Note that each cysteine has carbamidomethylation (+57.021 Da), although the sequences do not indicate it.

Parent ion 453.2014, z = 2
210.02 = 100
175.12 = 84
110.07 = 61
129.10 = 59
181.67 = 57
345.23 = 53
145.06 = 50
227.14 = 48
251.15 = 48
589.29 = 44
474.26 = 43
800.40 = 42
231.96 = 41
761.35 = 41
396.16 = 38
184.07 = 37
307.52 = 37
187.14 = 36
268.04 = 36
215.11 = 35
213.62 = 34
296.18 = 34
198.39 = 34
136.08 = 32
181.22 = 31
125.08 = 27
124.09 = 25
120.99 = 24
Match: SGGDDELGR
Match probability: 98%
Theoretical neutral mass: 904.3886 Da
Precursor mass error: -0.4 ppm
Matched intensity: 28%
Backbone bonds with an ion: 4 of 8
Protein: Probable cation-transporting ATPase I (ctpH, P96271)
Residues: 83-91
Residues whose order the peaks leave open: S1-G2, G3-D4, D5-E6, L7-G8
Assignments:
210.02 = 100 [?]
175.12 = 84 [y1]
110.07 = 61 [?]
129.10 = 59 [?]
181.67 = 57 [?]
345.23 = 53 [y3]
145.06 = 50 [b2]
227.14 = 48 [?]
251.15 = 48 [?]
589.29 = 44 [y5]
474.26 = 43 [?]
800.40 = 42 [?]
231.96 = 41 [?]
761.35 = 41 [y7]
396.16 = 38 [?]
184.07 = 37 [b3-H2O]
307.52 = 37 [?]
187.14 = 36 [?]
268.04 = 36 [?]
215.11 = 35 [y2-NH3]
213.62 = 34 [?]
296.18 = 34 [?]
198.39 = 34 [?]
136.08 = 32 [?]
181.22 = 31 [?]
125.08 = 27 [?]
124.09 = 25 [?]
120.99 = 24 [?]

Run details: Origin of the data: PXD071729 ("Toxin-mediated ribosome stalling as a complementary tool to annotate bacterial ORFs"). Derived from Mycobacterium tuberculosis H37Rv. Protease for the digest: trypsin. Tandem mass spectra were obtained on Orbitrap Eclipse.